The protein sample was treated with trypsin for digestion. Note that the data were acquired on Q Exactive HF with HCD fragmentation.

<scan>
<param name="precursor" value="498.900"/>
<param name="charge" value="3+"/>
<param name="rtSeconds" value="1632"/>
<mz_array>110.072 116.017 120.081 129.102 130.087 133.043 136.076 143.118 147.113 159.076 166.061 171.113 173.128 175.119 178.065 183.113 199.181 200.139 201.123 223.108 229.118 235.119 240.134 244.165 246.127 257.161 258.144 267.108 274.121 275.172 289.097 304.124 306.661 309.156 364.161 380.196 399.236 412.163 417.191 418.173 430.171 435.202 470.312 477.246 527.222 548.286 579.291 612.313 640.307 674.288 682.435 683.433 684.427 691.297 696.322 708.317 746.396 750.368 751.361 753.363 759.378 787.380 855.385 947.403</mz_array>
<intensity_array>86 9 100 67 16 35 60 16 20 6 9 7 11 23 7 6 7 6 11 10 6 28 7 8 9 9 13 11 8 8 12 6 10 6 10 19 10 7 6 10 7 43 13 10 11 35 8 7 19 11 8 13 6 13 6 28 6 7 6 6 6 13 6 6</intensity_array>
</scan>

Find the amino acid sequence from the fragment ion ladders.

Neutral mass 1493.678 Da (precursor m/z 498.900, 3+).

y series, reading in from the C-terminus, initial value water plus a proton (19.018):
y1 147.113: +128.095 = K
y2 275.172: +128.059 = Q
y3 435.202: +160.030 = C(+57.02)
y4 548.286: +113.084 = L/I
y5 708.317: +160.031 = C(+57.02)
y6 855.385: +147.068 = F
How far from the last y ion to MH+? 639.30 = a gap (residues unknown)

From the N-terminus, the b series, with one proton (1.007) as its origin:
b? 477.246: +476.239 = a gap (residues unknown)
b? 640.307: +163.061 = Y
b? 787.380: +147.073 = F
b? 947.403: +160.023 = C(+57.02)

The steps fix <gap 476.239>YFC[+57.0215]LC[+57.0215]QK, where a mass stands for residues that they leave open. L stands for leucine or isoleucine, which have the same mass.

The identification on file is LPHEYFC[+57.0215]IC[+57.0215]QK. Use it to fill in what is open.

The gap of 476.239 is LPHE, calculated 476.238.
Calculated mass 1493.680 Da; observed 1493.678 Da.

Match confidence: secure
Fragment matches:
| m/z | ion |
|---|---|
| 120.081 | immonium F |
| 110.072 | immonium H |
| 129.102 | y(1)-H2O |
| 136.076 | immonium Y |
| 435.202 | y(3) |
| 548.286 | y(4) |
| 133.043 | immonium C(cam) |
| 235.119 | internal-PH |
| 708.317 | y(5) |
| 147.113 | y(1) |
| 640.307 | b(5) |
| 130.087 | y(1)-NH3 |
| 258.144 | y(2)-NH3 |
| 787.380 | b(6) |
| 289.097 | internal-C[+57.0215]Q |
| 267.108 | internal-HE |
| 527.222 | internal-PHEY |
| 418.173 | y(3)-NH3 |
| 477.246 | b(4) |
| 364.161 | internal-PHE |
| 246.127 | internal-C[+57.0215]I-CO |
| 257.161 | y(2)-H2O |
| 275.172 | y(2) |
| 274.121 | internal-C[+57.0215]I |
| 612.313 | a(5) |
| 412.163 | internal-HEY-H2O |
| 430.171 | internal-HEY |
| 947.403 | b(7) |
| 759.378 | a(6) |
| 855.385 | y(6) |
| 417.191 | y(3)-H2O |